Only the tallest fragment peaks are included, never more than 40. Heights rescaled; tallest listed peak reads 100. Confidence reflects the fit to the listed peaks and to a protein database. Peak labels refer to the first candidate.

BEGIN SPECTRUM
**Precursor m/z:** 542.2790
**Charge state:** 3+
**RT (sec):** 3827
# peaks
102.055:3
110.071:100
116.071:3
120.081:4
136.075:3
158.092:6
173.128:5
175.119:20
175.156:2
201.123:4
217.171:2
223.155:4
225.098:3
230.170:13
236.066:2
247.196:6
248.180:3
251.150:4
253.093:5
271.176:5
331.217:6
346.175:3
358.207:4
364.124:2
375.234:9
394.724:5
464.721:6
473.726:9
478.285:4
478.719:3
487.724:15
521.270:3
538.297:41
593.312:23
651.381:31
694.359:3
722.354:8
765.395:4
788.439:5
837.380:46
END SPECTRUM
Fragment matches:
m/z 175.119: y1 +R
m/z 375.234: y3 +SI
m/z 538.297: y4 +Y
m/z 651.381: y5 +L
m/z 788.439: y6 +H
m/z 394.724: y6++
m/z 331.217: b1 +(tmt)-T
m/z 478.285: b2 +F
m/z 593.312: b3 +D
m/z 722.354: b4 +E
m/z 837.380: b5 +D
m/z 487.724: b6++ +H
m/z 158.092: y1-NH3
m/z 271.176: y2-NH3
m/z 358.207: y3-NH3
m/z 521.270: y4-NH3
m/z 478.719: b6-H2O++
m/z 694.359: a4
m/z 173.128: internal SI-CO
m/z 201.123: internal SI
m/z 223.155: internal HL-CO
m/z 225.098: internal DH-CO
m/z 251.150: internal HL
m/z 253.093: internal DH
m/z 102.055: immonium E
m/z 110.071: immonium H
m/z 120.081: immonium F
m/z 136.075: immonium Y
m/z 230.170: whole tag
What it could be:
#1 (tmt)-TFDEDHLYSIR, probability 0.99
Elemental formula: C70[13C]4H110N17[15N]O23
Calculated monoisotopic mass: 1623.8096 Da
Mass error: +3.4 ppm
Share of listed intensity explained: 90%
Bond coverage: 9 of 10
Residues whose order the peaks leave open: S9-I10

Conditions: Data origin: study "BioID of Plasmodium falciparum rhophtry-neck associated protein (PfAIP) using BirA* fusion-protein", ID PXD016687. The sample originates from Plasmodium falciparum. Proteolysis: trypsin.